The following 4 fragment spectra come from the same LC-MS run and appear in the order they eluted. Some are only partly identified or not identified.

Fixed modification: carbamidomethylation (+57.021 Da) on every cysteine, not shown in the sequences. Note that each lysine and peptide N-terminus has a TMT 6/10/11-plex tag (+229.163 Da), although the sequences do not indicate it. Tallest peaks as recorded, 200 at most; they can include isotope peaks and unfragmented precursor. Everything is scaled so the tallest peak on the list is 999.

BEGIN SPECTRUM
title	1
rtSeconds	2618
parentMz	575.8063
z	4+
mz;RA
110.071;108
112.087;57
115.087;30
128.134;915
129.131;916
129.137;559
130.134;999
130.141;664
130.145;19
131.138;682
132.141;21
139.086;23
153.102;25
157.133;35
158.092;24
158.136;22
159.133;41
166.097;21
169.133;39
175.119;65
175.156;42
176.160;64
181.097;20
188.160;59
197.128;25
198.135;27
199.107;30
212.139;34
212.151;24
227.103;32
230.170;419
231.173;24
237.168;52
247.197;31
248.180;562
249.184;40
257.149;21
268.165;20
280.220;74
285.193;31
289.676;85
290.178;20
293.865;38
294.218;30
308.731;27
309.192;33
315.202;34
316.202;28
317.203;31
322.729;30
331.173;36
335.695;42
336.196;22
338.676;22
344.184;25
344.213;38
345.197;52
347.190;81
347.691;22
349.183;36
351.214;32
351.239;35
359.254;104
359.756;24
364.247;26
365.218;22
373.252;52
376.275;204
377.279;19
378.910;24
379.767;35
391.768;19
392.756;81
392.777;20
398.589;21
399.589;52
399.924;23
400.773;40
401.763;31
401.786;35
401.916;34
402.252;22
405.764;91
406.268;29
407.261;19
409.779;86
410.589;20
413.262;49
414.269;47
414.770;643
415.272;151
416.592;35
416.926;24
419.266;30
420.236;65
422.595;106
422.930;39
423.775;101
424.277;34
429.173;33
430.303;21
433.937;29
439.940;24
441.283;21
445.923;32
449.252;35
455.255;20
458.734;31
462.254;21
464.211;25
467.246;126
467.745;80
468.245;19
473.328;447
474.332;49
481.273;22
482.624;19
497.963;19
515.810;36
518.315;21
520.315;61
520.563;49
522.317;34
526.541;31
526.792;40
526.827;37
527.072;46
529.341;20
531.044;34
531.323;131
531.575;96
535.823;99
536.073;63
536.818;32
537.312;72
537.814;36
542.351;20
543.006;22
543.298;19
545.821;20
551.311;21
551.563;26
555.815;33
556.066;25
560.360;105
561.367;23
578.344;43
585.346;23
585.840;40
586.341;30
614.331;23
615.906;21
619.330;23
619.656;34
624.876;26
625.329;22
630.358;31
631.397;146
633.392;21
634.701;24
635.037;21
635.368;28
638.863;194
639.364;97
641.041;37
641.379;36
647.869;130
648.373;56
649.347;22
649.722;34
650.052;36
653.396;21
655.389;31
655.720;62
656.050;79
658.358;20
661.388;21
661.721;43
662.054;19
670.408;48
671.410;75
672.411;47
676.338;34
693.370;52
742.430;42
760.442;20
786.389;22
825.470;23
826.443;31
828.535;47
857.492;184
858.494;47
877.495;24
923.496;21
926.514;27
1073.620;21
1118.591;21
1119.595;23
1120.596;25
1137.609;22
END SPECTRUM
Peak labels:
y1 +K 376.275
y2 +P 473.328
y2(2+) 237.168
y3 +S 560.360
y4 +A 631.397
y5 +E 760.442
y6 +P 857.492
b1(2+) +K 294.218
b2(2+) +G 322.729
b3(2+) +T 373.252
b4 +T[Phospho] 926.514
b7(2+) +PPR 638.863
y3-H2O 542.351
y5-H2O 742.430
b3-H2O(2+) 364.247
b4-H3PO4 828.535
b4-H3PO4(2+) 414.770
p-H3PO4(4+) 551.311
PPR internal 351.214
immonium R-NH3 112.087
whole tag 230.170
reporter ion 128.134
reporter ion 129.131
reporter ion 129.137
reporter ion 130.134
reporter ion 130.141
reporter ion 130.145
reporter ion 131.138
reporter ion M+1 132.141
whole tag M+1 231.173
y1 M+1 377.279
b4-H3PO4(2+) M+1 415.272
y2 M+1 474.332
p-H3PO4(4+) M+1 551.563
y3 M+1 561.367
b7(2+) M+1 639.364
y6 M+1 858.494
Match: KGTT[Phospho]PPRS[Phospho]PEASPK
Reliability: 0.95
Alternative assignments: -
Protein's organism: Homo sapiens
Precursor neutral mass: 2299.196 Da
Order not shown by the fragments: P5-R7

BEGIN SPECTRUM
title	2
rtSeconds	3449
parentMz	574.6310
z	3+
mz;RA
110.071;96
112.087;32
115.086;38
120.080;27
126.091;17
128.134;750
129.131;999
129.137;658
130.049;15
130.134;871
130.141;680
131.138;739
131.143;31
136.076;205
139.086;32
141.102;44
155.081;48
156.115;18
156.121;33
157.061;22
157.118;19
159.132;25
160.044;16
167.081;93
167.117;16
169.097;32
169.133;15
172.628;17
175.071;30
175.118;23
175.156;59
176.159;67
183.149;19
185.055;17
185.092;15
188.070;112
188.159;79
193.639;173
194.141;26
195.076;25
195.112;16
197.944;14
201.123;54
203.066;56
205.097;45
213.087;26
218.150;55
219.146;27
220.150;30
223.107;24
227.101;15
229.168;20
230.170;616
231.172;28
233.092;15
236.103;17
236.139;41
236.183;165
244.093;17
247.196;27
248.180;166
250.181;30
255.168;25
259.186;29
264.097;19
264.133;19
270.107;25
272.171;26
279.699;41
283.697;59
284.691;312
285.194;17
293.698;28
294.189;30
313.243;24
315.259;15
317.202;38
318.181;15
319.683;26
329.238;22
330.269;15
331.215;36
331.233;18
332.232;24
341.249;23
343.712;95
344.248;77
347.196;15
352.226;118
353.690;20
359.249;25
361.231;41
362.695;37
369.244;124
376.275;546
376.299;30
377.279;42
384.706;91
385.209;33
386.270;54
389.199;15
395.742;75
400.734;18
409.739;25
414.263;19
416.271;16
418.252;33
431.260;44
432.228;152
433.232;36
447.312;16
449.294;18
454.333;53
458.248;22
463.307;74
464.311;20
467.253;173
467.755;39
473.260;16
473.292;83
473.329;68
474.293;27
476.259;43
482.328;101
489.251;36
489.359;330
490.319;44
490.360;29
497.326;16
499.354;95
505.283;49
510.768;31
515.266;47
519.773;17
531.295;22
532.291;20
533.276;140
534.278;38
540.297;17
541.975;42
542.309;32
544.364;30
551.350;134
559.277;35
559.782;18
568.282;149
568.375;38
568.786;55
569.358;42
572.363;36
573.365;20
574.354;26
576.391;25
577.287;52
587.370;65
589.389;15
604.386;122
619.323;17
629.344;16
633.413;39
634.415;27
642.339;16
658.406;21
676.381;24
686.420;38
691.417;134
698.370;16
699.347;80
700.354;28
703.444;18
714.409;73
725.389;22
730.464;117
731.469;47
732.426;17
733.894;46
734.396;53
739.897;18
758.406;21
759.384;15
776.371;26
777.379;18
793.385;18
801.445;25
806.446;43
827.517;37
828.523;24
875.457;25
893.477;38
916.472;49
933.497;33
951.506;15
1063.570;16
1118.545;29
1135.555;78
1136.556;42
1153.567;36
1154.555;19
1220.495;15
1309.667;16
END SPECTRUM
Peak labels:
y1 +K 376.275
y2 +L 489.359
y3 +D 604.386
y4 +S 691.417
y5 +D 806.446
y6 +S 893.477
b1 +R 386.270
b1(2+) 193.639
b2 +L 499.354
b2(2+) 250.181
y1-NH3 359.249
y7-H2O(2+) 519.773
b2-NH3 482.328
b3-H3PO4 568.375
b3-H3PO4(2+) 284.691
b5-H3PO4(2+) 409.739
b6-H3PO4 933.497
b6-H3PO4(2+) 467.253
b7-H3PO4(2+) 510.768
b8-H3PO4 1135.555
b8-H3PO4(2+) 568.282
p-H3PO4(3+) 541.975
immonium R-NH3 112.087
immonium Y 136.076
whole tag 230.170
reporter ion 128.134
reporter ion 129.131
reporter ion 129.137
reporter ion 130.134
reporter ion 130.141
reporter ion 131.138
reporter ion 131.143
b1(2+) M+1 194.141
whole tag M+1 231.172
b3-H3PO4(2+) M+1 285.194
y1 M+1 377.279
b6-H3PO4(2+) M+1 467.755
y2 M+1 490.360
p-H3PO4(3+) M+1 542.309
b8-H3PO4(2+) M+1 568.786
b8-H3PO4 M+1 1136.556
Match: RLS[Phospho]YSDSDLK
Reliability: 0.80
Alternative assignments: RLSYS[Phospho]DSDLK 0.05
Localization is not certain.
Protein's organism: Homo sapiens
Precursor neutral mass: 1720.871 Da

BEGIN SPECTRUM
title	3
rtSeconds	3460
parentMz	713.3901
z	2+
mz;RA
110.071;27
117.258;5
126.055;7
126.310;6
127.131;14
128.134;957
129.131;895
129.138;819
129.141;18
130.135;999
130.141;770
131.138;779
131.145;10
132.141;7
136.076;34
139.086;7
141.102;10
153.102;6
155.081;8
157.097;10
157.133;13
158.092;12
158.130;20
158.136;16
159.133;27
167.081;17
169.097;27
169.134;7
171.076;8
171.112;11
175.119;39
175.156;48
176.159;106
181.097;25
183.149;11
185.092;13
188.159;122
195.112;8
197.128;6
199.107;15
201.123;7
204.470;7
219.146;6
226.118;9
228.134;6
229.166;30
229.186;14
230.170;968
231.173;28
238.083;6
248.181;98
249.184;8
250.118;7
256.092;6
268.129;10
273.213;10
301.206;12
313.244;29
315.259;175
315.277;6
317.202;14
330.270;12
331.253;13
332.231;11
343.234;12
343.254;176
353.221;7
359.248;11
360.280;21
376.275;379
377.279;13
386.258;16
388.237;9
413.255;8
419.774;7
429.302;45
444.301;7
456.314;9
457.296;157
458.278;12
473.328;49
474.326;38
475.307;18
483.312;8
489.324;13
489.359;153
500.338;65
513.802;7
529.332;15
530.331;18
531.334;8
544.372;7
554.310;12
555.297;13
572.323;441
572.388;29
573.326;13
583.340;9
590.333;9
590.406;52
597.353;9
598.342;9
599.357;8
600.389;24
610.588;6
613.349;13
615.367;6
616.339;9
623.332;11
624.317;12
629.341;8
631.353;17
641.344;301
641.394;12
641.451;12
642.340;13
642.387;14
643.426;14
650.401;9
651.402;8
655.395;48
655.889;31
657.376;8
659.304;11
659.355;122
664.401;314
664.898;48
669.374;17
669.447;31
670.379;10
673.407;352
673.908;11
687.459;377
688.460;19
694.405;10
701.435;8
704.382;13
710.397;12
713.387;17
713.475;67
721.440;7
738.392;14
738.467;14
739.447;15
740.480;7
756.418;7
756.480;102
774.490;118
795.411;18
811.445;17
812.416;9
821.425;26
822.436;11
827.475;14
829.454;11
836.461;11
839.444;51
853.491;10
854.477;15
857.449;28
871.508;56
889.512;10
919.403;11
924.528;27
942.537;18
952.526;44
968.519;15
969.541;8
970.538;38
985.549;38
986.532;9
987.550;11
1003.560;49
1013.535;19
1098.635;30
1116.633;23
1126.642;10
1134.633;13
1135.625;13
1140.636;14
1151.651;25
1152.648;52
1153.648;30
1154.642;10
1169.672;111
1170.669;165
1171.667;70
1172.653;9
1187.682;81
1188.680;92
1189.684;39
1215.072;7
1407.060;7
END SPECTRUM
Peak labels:
y1 +K 376.275
y2 +L 489.359
y3 +T 590.406
y4 +P 687.459
b1 +L 343.254
b2 +N 457.296
b3 +D 572.323
y1-NH3 359.248
y4-H2O 669.447
y5-H3PO4 756.480
y6-H3PO4 871.508
y7-H3PO4 985.549
b3-H2O 554.310
b3-NH3 555.297
b4-H3PO4 641.344
b5-H3PO4 738.392
b6-H3PO4 839.444
b6-H2O 919.403
b7-H3PO4 952.526
a1 315.259
a2 429.302
p-H3PO4(2+) 664.401
p-H2O(2+) 704.382
p(2+) 713.387
PT-CO internal 171.112
PT-H2O internal 181.097
PT internal 199.107
whole tag 230.170
reporter ion 127.131
reporter ion 128.134
reporter ion 129.131
reporter ion 129.138
reporter ion 129.141
reporter ion 130.135
reporter ion 130.141
reporter ion 131.138
reporter ion 131.145
reporter ion M+1 132.141
whole tag M+1 231.173
y1 M+1 377.279
b3 M+1 573.326
p-H3PO4(2+) M+1 664.898
y4 M+1 688.460
Match: LNDS[Phospho]PTLK
Reliability: 0.99
Alternative assignments: -
Protein's organism: Homo sapiens
Precursor neutral mass: 1424.766 Da
Order not shown by the fragments: none

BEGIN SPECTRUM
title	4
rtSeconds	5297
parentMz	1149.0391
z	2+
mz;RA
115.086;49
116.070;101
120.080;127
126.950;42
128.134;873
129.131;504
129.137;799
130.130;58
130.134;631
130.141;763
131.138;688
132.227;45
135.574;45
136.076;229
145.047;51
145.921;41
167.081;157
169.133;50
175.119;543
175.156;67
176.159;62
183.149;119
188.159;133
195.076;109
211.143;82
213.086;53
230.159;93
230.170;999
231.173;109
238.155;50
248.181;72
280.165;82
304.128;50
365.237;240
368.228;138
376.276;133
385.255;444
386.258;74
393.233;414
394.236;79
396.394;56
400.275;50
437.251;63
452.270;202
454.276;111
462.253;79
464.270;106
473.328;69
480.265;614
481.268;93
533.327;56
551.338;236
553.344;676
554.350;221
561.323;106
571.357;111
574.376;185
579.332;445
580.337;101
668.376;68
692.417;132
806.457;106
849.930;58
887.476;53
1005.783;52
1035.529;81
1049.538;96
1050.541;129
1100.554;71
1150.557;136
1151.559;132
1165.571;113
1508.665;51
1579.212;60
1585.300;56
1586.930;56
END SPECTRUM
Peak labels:
y1 +R 175.119
y3 +PL 385.255
b1 +Y 393.233
b2 +S 480.265
b3 +V 579.332
b4 +L 692.417
b5 +N 806.457
b7 +ND 1035.529
y3-NH3 368.228
y4-H3PO4 454.276
y5-H3PO4 553.344
y6-H3PO4 668.376
y9-H3PO4 1049.538
b2-H2O 462.253
b3-H2O 561.323
a1 365.237
a2 452.270
a3 551.338
PL-CO internal 183.149
PL internal 211.143
immonium F 120.080
immonium Y 136.076
whole tag 230.170
reporter ion 128.134
reporter ion 129.131
reporter ion 129.137
reporter ion 130.130
reporter ion 130.134
reporter ion 130.141
reporter ion 131.138
whole tag M+1 231.173
y3 M+1 386.258
b1 M+1 394.236
b2 M+1 481.268
y5-H3PO4 M+1 554.350
b3 M+1 580.337
Match: YSVLNNDDYFADVS[Phospho]PLR
Reliability: 0.99
Alternative assignments: -
Protein's organism: Homo sapiens
Precursor neutral mass: 2296.064 Da
Order not shown by the fragments: N6-D7, D8-S14, P15-L16

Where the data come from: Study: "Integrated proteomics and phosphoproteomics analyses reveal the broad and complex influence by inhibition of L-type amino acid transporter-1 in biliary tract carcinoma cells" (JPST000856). The sample analysed here came from Homo sapiens. Sample details: strain: KKU-213; material: biliary tract cancer cells; extract: IMAC phosphopeptide enrichment. The protein sample was treated with trypsin for digestion. These spectra were measured on Q Exactive.